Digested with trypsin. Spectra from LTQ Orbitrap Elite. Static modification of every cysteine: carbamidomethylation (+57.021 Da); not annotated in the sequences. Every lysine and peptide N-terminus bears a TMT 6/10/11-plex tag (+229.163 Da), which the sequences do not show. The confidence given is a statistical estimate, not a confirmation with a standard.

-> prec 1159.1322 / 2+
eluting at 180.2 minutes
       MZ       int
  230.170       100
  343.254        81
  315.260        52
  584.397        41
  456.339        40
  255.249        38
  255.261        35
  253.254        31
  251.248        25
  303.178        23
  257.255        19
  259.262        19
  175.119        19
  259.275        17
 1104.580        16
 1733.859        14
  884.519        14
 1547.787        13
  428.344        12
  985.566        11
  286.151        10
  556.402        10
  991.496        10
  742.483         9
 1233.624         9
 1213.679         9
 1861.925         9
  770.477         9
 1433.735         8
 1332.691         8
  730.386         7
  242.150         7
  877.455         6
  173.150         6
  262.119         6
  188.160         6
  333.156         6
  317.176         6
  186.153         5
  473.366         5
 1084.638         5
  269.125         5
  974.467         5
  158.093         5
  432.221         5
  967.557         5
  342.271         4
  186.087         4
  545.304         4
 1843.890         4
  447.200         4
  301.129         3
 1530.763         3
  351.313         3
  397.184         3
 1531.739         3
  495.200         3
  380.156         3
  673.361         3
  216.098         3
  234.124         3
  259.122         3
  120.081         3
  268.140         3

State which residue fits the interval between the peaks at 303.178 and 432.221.
The gap is 129.043, which matches glutamate (E), residue mass 129.043.

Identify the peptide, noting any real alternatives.
LIQWNTVEINFGQLEQR
Reliability: confident, 99%
Lower-ranked matches: none

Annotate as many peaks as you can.
120.081 imm(F) | 158.093 y1-NH3 | 175.119 y1 | 186.087 int GQ | 216.098 int NT | 230.170 whole tag | 234.124 int NF-CO | 242.150 int IQ | 262.119 int NF | 286.151 y2-NH3 | 301.129 int WN | 303.178 y2 | 315.260 a1 | 333.156 int FGQ | 343.254 b1 | 428.344 a2 | 432.221 y3 | 447.200 int NFGQ | 456.339 b2 | 545.304 y4 | 556.402 a3 | 584.397 b3 | 673.361 y5 | 730.386 y6 | 742.483 a4 | 770.477 b4 | 877.455 y7 | 884.519 b5 | 967.557 b6-H2O | 974.467 y8-NH3 | 985.566 b6 | 991.496 y8 | 1084.638 b7 | 1104.580 y9 | 1213.679 b8 | 1233.624 y10 | 1332.691 y11 | 1433.735 y12 | 1530.763 y13-NH3 | 1547.787 y13 | 1733.859 y14 | 1861.925 y15

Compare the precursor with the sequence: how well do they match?
The calculated value is m/z 1159.1287, and the resulting error is +3.0 ppm.

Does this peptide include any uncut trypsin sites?
No missed cleavages.

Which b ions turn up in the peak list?
b1, b2, b3, b4, b5, b6, b7 and b8.

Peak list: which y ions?
y1, y2, y3, y4, y5, y6, y7, y8, y9, y10, y11, y12, y13, y14 and y15.